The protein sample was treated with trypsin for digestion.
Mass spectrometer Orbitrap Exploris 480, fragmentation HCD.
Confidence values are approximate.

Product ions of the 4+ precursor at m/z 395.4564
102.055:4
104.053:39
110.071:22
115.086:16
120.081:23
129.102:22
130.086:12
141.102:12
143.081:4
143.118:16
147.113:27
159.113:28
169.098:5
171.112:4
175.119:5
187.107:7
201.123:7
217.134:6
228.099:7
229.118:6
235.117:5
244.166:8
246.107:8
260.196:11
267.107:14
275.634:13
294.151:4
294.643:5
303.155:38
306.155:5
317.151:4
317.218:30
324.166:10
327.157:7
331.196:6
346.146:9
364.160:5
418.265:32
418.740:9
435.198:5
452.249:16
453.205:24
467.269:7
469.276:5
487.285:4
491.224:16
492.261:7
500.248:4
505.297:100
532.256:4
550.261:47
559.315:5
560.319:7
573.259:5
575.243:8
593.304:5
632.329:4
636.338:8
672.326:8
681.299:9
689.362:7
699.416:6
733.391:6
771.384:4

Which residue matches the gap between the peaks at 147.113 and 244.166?
Peak-to-peak difference 97.053; matches proline (P), residue mass 97.053.

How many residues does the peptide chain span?
14 residues.

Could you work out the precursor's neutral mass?
That works out to 1577.796 Da: (m/z − 1.00728) × 4.

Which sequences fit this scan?
- APFSQDPHAVREPK (99%)

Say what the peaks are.
immonium E = 102.06, immonium H = 110.07, immonium F = 120.08, y_1-H2O = 129.10, y_1-NH3 = 130.09, a_2 = 141.10, y_1 = 147.11, b_2 = 169.10, y_3^2 = 187.11, y_2 = 244.17, y_7^2 = 418.74, y_8^2 = 467.27, y_11^2 = 632.33, y_6 = 699.42
Likely also present: SVHEPMSTGLK, charge 3, m/z 395.87; its peaks: y_2 = 260.20, y_3 = 317.22, b_3 = 324.17, y_4 = 418.27, y_5 = 505.30, b_5 = 550.26, y_6 = 636.34, b_6 = 681.30, y_7 = 733.39